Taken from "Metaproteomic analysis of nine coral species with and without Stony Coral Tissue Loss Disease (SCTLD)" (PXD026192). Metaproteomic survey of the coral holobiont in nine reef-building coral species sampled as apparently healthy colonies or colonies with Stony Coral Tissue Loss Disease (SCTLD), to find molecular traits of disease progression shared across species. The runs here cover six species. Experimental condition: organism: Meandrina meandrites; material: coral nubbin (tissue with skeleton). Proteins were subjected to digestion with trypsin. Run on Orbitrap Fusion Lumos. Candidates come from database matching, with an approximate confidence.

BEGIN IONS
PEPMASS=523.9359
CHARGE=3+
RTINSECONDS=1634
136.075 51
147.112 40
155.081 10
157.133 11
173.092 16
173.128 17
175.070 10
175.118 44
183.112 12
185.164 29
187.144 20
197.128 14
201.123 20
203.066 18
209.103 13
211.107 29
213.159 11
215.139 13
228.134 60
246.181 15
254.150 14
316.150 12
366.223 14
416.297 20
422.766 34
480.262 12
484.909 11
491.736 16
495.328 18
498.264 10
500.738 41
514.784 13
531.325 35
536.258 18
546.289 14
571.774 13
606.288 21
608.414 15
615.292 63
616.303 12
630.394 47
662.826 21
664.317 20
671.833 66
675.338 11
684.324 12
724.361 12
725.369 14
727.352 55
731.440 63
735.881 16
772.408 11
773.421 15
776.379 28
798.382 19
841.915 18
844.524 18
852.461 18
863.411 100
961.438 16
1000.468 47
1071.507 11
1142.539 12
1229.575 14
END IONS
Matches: unidentified